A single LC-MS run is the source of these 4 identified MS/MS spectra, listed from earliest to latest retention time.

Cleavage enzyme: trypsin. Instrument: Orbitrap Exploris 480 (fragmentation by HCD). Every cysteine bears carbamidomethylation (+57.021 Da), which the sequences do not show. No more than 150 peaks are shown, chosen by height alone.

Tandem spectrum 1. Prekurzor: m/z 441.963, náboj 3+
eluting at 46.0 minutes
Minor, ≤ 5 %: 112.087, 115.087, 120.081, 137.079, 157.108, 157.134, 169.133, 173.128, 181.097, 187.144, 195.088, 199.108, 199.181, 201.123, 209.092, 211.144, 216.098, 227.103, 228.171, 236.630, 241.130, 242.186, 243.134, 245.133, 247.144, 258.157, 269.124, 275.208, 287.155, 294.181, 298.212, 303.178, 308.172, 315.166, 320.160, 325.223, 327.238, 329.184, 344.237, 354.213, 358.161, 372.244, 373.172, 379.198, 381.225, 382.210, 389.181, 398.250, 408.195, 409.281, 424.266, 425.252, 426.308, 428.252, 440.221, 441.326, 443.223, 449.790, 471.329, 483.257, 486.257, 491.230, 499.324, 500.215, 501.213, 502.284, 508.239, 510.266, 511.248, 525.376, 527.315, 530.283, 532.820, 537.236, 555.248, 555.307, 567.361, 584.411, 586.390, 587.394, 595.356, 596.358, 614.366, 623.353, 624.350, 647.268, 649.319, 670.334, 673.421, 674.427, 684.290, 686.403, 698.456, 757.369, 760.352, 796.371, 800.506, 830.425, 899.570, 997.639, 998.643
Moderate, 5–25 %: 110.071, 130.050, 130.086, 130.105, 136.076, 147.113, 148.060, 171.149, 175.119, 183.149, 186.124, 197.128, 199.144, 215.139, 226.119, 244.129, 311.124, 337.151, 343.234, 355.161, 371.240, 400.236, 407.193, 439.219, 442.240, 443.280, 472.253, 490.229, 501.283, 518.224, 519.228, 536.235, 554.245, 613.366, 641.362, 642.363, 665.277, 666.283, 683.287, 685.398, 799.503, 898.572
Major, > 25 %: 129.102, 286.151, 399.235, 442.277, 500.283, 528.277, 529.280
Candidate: KVVVVTNLKPVK (fairly high, 90%)
PTMs: none
Chemical formula: C62H114N16O15
Explained intensity: 17%
Order not fixed by the main ion series: K1-V2, P10-V11
Marked peaks: y1 (147.113), y3 (343.234), y4 (471.329), y5 (584.411), y6 (698.456), y7 (799.503), y8 (898.572), y8²⁺ (449.790), y9 (997.639), y9²⁺ (499.324), b2 (228.171), b3 (327.238), b4 (426.308), b5 (525.376), y1-H2O (129.102), y1-NH3 (130.086), y3-H2O (325.223), b2-NH3 (211.144), b4-NH3 (409.281), y1-H2O isotope (130.105), y3 isotope (344.237), y7 isotope (800.506), y8 isotope (899.570), y9 isotope (998.643)

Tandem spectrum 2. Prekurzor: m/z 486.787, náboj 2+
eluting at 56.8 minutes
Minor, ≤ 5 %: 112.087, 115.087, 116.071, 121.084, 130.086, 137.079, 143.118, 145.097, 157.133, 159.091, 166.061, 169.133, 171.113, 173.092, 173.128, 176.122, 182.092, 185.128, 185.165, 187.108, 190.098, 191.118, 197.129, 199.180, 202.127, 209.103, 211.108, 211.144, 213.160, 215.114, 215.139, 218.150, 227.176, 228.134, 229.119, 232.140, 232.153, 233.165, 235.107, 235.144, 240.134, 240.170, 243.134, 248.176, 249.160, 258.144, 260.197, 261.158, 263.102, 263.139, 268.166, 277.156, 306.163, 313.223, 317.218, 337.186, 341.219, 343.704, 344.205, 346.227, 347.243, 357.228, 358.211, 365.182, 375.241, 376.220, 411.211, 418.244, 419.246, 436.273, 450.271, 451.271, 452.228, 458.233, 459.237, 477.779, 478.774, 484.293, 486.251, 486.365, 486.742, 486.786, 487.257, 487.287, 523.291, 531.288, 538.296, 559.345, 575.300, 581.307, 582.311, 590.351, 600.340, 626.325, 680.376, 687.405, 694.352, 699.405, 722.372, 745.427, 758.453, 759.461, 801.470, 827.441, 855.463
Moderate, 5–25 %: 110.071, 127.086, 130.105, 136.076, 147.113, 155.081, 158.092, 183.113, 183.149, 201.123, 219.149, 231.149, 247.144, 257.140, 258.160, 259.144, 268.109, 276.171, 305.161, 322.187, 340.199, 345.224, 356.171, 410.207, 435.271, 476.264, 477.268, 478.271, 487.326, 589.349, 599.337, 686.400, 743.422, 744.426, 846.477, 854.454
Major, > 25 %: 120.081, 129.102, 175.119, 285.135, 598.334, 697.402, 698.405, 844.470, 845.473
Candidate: KFVYLFR (high, 99%)
PTMs: none
Chemical formula: C50H73N11O9
Explained intensity: 50%
Order not fixed by the main ion series: none
Marked peaks: y1 (175.119), y2 (322.187), y3 (435.271), y4 (598.334), y5 (697.402), y6 (844.470), b2 (276.171), b3 (375.241), b4 (538.296), y1-NH3 (158.092), y2-NH3 (305.161), y3-NH3 (418.244), y4-NH3 (581.307), y5-NH3 (680.376), y6-NH3 (827.441), b2-H2O (258.160), b2-NH3 (259.144), b3-H2O (357.228), b3-NH3 (358.211), a2 (248.176), a3 (347.243), precursor-H2O²⁺ (477.779), precursor-NH3²⁺ (478.271), precursor²⁺ (486.786), internal FV-CO (219.149), internal LF-CO (233.165), internal VY-CO (235.144), internal FV (247.144), internal YL-CO (249.160), internal LF (261.158), internal VY (263.139), internal YL (277.156), internal VYL (376.220), internal FVY (410.207), internal FVYL (523.291), imm R-NH3 (112.087), imm F (120.081), imm Y (136.076), imm F isotope (121.084), imm Y isotope (137.079), y1 isotope (176.122), y2-NH3 isotope (306.163), internal FVY isotope (411.211), y3-NH3 isotope (419.246), y3 isotope (436.273), precursor-NH3²⁺ isotope (478.774), precursor²⁺ isotope (487.287), y4-NH3 isotope (582.311), y4 isotope (599.337), y4 2nd isotope (600.340), y5 isotope (698.405), y5 2nd isotope (699.405), y6 isotope (845.473), y6 2nd isotope (846.477)

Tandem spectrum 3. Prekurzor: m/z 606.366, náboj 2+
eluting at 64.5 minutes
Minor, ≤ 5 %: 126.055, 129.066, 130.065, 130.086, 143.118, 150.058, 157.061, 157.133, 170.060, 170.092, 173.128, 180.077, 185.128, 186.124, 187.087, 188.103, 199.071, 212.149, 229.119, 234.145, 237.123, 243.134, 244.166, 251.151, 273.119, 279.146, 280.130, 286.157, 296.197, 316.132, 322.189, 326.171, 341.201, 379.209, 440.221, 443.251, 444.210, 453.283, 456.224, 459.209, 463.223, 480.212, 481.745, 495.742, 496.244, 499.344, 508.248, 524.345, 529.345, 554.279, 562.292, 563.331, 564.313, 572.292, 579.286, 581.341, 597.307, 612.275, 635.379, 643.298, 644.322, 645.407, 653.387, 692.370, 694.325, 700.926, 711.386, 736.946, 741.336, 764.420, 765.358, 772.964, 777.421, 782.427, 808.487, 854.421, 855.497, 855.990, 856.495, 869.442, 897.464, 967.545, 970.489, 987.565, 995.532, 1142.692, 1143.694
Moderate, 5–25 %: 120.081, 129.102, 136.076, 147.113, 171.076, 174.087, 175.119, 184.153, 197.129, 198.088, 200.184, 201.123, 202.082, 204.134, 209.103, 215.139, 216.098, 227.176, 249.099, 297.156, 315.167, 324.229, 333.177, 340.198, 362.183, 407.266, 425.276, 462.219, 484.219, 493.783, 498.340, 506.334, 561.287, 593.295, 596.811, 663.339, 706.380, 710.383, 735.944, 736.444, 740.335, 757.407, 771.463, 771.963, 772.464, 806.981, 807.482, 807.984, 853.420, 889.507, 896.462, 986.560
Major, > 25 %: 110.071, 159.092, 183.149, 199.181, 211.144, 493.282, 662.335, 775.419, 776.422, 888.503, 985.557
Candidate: IIPILTVEEGK (high, 99%)
PTMs: none
Chemical formula: C56H98N12O17
Explained intensity: 45%
Order not fixed by the main ion series: none
Marked peaks: y1 (147.113), y2 (204.134), y3 (333.177), y4 (462.219), y5 (561.287), y6 (662.335), y7 (775.419), y8 (888.503), y9 (985.557), y9²⁺ (493.282), b2 (227.176), b3 (324.229), y1-H2O (129.102), y1-NH3 (130.086), y2-H2O (186.124), y3-H2O (315.167), y4-H2O (444.210), y6-H2O (644.322), y7-H2O (757.407), y7-H2O²⁺ (379.209), y9-H2O (967.545), a2 (199.181), internal PILT (425.276), internal LTVE (443.251), internal TVEE (459.209), internal PILTV (524.345), internal PILTVE (653.387), a2 isotope (200.184), y4 isotope (463.223), y9²⁺ isotope (493.783), y5 isotope (562.292), y6 isotope (663.339), y7 isotope (776.422), y7 2nd isotope (777.421), y8 isotope (889.507), y9 isotope (986.560), y9 2nd isotope (987.565)

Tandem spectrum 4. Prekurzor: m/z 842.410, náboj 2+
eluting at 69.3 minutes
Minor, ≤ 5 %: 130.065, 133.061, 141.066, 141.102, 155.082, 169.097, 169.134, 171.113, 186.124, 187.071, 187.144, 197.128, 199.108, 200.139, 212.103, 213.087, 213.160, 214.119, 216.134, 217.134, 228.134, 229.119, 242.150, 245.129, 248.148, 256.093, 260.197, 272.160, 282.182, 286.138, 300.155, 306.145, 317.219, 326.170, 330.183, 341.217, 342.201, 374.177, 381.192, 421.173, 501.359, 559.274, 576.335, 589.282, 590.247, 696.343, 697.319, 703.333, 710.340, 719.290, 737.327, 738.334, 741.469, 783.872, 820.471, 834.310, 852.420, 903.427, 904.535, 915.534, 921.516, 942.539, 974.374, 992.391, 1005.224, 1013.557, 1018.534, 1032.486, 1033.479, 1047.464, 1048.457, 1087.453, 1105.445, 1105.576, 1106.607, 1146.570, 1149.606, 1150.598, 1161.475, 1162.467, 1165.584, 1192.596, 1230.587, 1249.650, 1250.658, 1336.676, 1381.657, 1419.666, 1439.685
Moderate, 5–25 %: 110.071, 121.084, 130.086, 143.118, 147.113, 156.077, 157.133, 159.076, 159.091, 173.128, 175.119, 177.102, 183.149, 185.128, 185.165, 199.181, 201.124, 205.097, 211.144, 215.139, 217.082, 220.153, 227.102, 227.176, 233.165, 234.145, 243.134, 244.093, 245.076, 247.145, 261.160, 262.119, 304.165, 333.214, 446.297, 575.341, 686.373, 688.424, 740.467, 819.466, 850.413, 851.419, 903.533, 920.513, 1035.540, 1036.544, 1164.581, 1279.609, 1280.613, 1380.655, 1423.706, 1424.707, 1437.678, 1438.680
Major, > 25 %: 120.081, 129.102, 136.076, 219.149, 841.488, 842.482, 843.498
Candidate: VFGTDEDTMLELVSK (high, 99%)
PTMs: none
Chemical formula: C73H118N16O27S
Explained intensity: 47%
Order not fixed by the main ion series: V1-F2
Marked peaks: y1 (147.113), y2 (234.145), y3 (333.214), y4 (446.297), y5 (575.341), y6 (688.424), y7 (819.466), y8 (920.513), y9 (1035.540), y10 (1164.581), y11 (1279.609), y12 (1380.655), y13 (1437.678), b2 (247.145), b3 (304.165), y1-H2O (129.102), y1-NH3 (130.086), y2-H2O (216.134), y10-H2O (1146.570), y13-H2O (1419.666), y13-H2O²⁺ (710.340), y14-H2O²⁺ (783.872), a2 (219.149), internal GT-H2O (141.066), internal GT (159.076), internal FG-CO (177.102), internal LV-CO (185.165), internal FG (205.097), internal LV (213.160), internal LE-CO (215.139), internal TD (217.082), internal LE (243.134), internal DE (245.076), internal FGT (306.145), internal ELV (342.201), internal MLE (374.177), internal FGTD (421.173), imm F (120.081), imm F isotope (121.084), a2 isotope (220.153), b2 isotope (248.148), y7 isotope (820.471), y8 isotope (921.516), y9 isotope (1036.544), y10 isotope (1165.584), y11 isotope (1280.613), y12 isotope (1381.657), y13 isotope (1438.680), y13 2nd isotope (1439.685)
Further peaks fit a co-eluting peptide: FLSSGSSDYPIELLR (2+), giving y1 (175.119), b2 (261.160), y6 (740.467), y7 (903.533), y11 (1249.650), y12 (1336.676), y13 (1423.706)